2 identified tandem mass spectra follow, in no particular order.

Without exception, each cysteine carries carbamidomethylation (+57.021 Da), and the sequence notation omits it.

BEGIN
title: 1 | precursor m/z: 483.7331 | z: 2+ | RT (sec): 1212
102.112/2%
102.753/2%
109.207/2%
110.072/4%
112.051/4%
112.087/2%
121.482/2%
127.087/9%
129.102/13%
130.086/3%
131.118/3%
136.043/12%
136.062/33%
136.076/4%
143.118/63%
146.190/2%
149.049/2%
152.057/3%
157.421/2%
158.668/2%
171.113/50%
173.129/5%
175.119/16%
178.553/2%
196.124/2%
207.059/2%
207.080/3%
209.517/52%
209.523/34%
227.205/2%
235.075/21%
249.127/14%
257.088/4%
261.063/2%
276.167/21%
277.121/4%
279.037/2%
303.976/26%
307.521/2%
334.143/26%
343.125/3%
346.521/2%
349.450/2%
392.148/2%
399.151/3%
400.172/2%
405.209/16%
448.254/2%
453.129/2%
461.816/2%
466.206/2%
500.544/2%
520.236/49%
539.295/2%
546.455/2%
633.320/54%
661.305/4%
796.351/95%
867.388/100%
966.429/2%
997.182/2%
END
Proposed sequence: VAM(+31.99)IDETR
Est. probability: 0.90
Also possible: n/a
Peak identities:
Imm-R-NH3 112.087
a2 143.118
b2 171.113
y1 175.119
internal AM(+31.99)-CO 207.080
internal AM(+31.99) 235.075
internal M(+31.99)I-CO 249.127
y2 276.167
internal M(+31.99)I 277.121
b3 334.143
internal M(+31.99)ID 392.148
y3 405.209
y4 520.236
y5 633.320
y6 796.351
y7 867.388

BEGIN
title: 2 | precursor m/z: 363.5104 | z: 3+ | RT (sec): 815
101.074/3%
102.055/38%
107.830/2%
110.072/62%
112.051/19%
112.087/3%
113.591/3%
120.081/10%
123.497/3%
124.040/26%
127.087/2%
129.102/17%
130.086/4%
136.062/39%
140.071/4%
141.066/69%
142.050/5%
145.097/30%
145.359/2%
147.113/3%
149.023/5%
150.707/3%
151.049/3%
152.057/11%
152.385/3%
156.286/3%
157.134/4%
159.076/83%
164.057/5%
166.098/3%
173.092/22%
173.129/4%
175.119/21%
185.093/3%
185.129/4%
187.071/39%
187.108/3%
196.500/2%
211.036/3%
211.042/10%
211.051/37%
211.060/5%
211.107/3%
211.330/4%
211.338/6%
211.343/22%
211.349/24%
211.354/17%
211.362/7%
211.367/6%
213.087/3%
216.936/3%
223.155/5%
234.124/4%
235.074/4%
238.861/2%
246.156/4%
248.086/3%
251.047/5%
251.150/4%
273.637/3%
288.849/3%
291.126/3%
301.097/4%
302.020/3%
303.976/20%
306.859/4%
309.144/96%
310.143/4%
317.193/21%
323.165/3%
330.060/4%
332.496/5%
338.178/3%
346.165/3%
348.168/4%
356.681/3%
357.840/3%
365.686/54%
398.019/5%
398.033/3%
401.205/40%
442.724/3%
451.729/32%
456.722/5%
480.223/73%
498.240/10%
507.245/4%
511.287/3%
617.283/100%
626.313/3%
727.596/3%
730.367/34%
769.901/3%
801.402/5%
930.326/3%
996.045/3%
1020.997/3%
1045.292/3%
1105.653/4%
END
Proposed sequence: GETALHM(+31.99)AAR
Est. probability: 0.90
Also possible: n/a
Peak identities:
Imm-E 102.055
Imm-H 110.072
Imm-R-NH3 112.087
internal TA-CO 145.097
internal AL-CO 157.134
a2 159.076
internal TA 173.092
y1 175.119
internal AL 185.129
b2 187.071
internal LH-CO 223.155
internal M(+31.99)A 235.074
y2 246.156
internal LH 251.150
internal HM(+31.99) 301.097
y5^2+ 309.144
y3 317.193
y6^2+ 365.686
y7^2+ 401.205
y8-H2O^2+ 442.724
y8^2+ 451.729
y4 480.223
y9-H2O^2+ 507.245
y5 617.283
y6 730.367
y7 801.402

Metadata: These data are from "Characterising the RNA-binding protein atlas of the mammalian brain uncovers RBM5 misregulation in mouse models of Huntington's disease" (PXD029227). Species sampled: Mus musculus. Sample details: material: brain hemisphere dissociated cells; genotype: wild type (R6/2 littermate); treatment: not cross-linked; extract: oligo(dT) pull-down of RNA-bound peptides; method: Q Exactive HF, C18 nanoLC, DDA. Proteolysis was carried out with trypsin. MS2 fragmentation method: HCD.